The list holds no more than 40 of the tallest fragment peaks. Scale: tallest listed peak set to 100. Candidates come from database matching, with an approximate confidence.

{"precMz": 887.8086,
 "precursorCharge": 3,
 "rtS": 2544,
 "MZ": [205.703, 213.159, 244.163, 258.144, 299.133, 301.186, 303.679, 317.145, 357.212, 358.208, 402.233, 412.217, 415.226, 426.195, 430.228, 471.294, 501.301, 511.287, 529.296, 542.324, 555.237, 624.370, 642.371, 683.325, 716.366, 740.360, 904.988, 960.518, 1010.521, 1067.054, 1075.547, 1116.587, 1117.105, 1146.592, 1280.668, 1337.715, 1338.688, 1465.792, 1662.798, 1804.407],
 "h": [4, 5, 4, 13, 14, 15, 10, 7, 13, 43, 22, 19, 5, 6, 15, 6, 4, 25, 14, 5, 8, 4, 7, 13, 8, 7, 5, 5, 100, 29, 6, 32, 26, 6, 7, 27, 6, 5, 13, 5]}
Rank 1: TASGIVIPDAAAEKPDQGE[Carbamidomethyl]VLAIGPGK [doubtful, 20%]; TASGIVIPDAAAEKPD[Carbamidomethyl]QGEVLAIGPGK [doubtful, 15%]; another sequence or form [leaning, 65%]
The fragments leave the site open.
Precursor neutral mass: 2660.404 Da
Assigned peaks, taking the likeliest candidate: 213.159 -> IV internal, 258.144 -> EK internal, 299.133 -> b4-H2O, 301.186 -> y3, 317.145 -> b4, 357.212 -> SGIV internal, 358.208 -> y4, 402.233 -> a5, 412.217 -> b5-H2O, 426.195 -> PDAAA internal, 430.228 -> b5, 471.294 -> y5, 501.301 -> a6, 511.287 -> b6-H2O, 529.296 -> b6, 542.324 -> y6, 555.237 -> PDAAAE internal, 624.370 -> b7-H2O, 642.371 -> b7, 1010.521 -> y20²⁺, 1067.054 -> y21²⁺, 1116.587 -> y22²⁺, 1280.668 -> y26²⁺, 1337.715 -> y13, 1465.792 -> y14

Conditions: Species of origin: Burkholderia sp. H5.7(2011). Sample details: strain: SRS-46; genome: SAMN08567954; material: cells; treatment: uranyl nitrate; dose: 1000 µM uranium; time: 1 day; medium: 4 M medium with 0.04% yeast extract. The peptides come from proteins digested with trypsin. MS instrument: Q Exactive.